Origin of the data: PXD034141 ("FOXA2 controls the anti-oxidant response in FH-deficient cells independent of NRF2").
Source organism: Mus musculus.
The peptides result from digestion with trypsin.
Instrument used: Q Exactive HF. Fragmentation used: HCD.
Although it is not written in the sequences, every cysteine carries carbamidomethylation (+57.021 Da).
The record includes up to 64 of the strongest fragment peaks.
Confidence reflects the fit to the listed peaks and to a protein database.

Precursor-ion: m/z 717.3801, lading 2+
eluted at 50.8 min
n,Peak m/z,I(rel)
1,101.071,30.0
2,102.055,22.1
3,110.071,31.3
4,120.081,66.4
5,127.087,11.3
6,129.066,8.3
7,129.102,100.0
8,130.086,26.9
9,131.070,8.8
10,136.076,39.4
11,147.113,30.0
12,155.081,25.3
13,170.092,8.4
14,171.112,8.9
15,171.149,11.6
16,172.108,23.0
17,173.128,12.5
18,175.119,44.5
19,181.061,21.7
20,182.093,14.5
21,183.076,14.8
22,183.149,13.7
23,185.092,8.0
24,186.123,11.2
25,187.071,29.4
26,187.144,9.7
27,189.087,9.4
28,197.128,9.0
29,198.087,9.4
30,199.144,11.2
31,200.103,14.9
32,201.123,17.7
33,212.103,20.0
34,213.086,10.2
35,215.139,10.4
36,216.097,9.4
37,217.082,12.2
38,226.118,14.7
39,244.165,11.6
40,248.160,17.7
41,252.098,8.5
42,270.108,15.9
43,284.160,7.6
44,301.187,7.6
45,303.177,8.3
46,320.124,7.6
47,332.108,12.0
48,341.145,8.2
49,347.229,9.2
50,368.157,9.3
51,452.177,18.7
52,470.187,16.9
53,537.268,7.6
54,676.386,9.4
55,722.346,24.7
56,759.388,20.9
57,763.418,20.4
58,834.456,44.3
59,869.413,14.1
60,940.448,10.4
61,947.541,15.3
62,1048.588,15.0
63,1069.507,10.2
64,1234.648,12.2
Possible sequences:
1. QAGETIASLTDVTK [secure]
Precursor error: +3.3 ppm; Intensity explained: 40%; Observed mass: 1432.746 Da; Residues the ladder does not order: Q1-A2, G3-E4, L9-D11
Identified fragments: 147.113 [y1], 248.160 [y2], 347.229 [y3], 676.386 [y6], 763.418 [y7], 834.456 [y8], 947.541 [y9], 1048.588 [y10], 1234.648 [y12], 200.103 [b2], 129.102 [y1-H2O], 130.086 [y1-NH3], 182.093 [b2-H2O], 183.076 [b2-NH3], 368.157 [b4-H2O], 470.187 [b5-NH3], 1069.507 [b11-H2O], 101.071 [a1], 172.108 [a2], 102.055 [immonium E]